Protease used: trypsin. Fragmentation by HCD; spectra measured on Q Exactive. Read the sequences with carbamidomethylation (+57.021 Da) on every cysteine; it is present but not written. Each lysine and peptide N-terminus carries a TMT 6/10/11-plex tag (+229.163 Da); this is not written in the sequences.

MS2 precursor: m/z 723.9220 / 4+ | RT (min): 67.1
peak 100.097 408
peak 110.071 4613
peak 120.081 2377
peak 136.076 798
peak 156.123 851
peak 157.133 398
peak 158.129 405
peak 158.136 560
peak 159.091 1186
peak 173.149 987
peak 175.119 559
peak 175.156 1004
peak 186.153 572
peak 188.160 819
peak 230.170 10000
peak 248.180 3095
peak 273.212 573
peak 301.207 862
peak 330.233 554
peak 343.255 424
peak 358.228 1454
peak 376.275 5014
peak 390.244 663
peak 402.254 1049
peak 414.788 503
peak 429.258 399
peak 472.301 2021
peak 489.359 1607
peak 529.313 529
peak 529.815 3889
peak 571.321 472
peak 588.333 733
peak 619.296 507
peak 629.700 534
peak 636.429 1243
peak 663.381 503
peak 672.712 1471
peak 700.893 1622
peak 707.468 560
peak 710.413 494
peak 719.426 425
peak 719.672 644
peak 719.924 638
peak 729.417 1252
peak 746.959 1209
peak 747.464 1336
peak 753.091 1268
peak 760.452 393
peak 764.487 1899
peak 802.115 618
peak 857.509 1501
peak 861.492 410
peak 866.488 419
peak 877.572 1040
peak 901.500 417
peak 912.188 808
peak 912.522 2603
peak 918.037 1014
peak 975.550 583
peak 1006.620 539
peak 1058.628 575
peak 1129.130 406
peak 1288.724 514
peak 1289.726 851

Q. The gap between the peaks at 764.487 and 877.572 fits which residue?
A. The match is leucine or isoleucine (L/I): gap 113.085, residue mass 113.084.

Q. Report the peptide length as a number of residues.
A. Number of residues: 17.

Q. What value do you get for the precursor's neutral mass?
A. Applying (m/z − 1.00728) × 4 yields 2891.659 Da.

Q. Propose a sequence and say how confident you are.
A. QIKDDINDKEELGAFIK
Probability correct: 99%
Other candidates: none in contention

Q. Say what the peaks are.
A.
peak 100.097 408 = ?
peak 110.071 4613 = ?
peak 120.081 2377 = imm F
peak 136.076 798 = ?
peak 156.123 851 = ?
peak 157.133 398 = ?
peak 158.129 405 = ?
peak 158.136 560 = ?
peak 159.091 1186 = ?
peak 173.149 987 = ?
peak 175.119 559 = ?
peak 175.156 1004 = ?
peak 186.153 572 = ?
peak 188.160 819 = ?
peak 230.170 10000 = cleaved tag
peak 248.180 3095 = ?
peak 273.212 573 = ?
peak 301.207 862 = ?
peak 330.233 554 = a1+
peak 343.255 424 = ?
peak 358.228 1454 = b1+
peak 376.275 5014 = y1+
peak 390.244 663 = ?
peak 402.254 1049 = ?
peak 414.788 503 = b3++
peak 429.258 399 = ?
peak 472.301 2021 = b4++
peak 489.359 1607 = y2+
peak 529.313 529 = ?
peak 529.815 3889 = b5++
peak 571.321 472 = ?
peak 588.333 733 = ?
peak 619.296 507 = ?
peak 629.700 534 = b10+++
peak 636.429 1243 = y3+
peak 663.381 503 = ?
peak 672.712 1471 = b11+++
peak 700.893 1622 = b8++
peak 707.468 560 = y4+
peak 710.413 494 = b12+++
peak 719.426 425 = precursor-H2O++++
peak 719.672 644 = precursor-NH3++++
peak 719.924 638 = precursor-NH3++++ iso1
peak 729.417 1252 = b13+++
peak 746.959 1209 = y9++
peak 747.464 1336 = y5-NH3+
peak 753.091 1268 = b14+++
peak 760.452 393 = ?
peak 764.487 1899 = y5+
peak 802.115 618 = b15+++
peak 857.509 1501 = ?
peak 861.492 410 = y11++
peak 866.488 419 = ?
peak 877.572 1040 = y6+
peak 901.500 417 = ?
peak 912.188 808 = ?
peak 912.522 2603 = ?
peak 918.037 1014 = y12++
peak 975.550 583 = y13++
peak 1006.620 539 = y7+
peak 1058.628 575 = b5+
peak 1129.130 406 = b14++
peak 1288.724 514 = ?
peak 1289.726 851 = ?

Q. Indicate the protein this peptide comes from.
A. Dynamin N-terminal domain-containing protein (LOC102082057, I3KDY7), residues 147 to 163.

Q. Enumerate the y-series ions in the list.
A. y1, y2, y3, y4, y5, y6, y7, y9, y11, y12 and y13.

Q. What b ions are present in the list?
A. b1, b3, b4, b5, b8, b10, b11, b12, b13, b14 and b15.

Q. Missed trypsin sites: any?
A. Cleavage was missed after K3 and K9, for a total of 2.